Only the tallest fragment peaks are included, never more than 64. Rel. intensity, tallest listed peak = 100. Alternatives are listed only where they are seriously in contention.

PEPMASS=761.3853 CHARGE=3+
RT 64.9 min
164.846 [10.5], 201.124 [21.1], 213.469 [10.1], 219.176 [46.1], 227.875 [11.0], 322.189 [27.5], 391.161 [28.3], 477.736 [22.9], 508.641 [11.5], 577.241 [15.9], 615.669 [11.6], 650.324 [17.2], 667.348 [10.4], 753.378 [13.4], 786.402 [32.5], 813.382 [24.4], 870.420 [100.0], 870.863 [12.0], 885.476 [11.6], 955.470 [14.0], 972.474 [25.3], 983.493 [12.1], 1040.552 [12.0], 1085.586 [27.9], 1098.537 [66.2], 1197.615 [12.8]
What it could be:
* LRGEAGSDVSLVDLGFQTDFR (confidence 90%)
Modified residues: none
Chemical formula: C99H156N28O34
Theoretical neutral mass: 2281.1339 Da
Error: +0.1 ppm
Intensity explained: 52%
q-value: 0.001
Protein match: Choline transporter-like protein 2 (SLC44A2, Q8IWA5)
Protein positions: 286-306
Protein's organism: Homo sapiens
Ions assigned: y2+ at 322.189, y6+ at 813.382, y7+ at 870.420, y8+ at 983.493, y9+ at 1098.537, b10+ at 972.474, b13++ at 650.324, b10-H2O++ at 477.736, internal SL at 201.124

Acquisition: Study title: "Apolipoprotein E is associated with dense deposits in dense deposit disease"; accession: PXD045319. Taxonomy: Homo sapiens. The sample: material: laser-microdissected glomeruli (FFPE kidney biopsy); clinical group: C3 glomerulonephritis. Enzyme used for proteolysis: trypsin.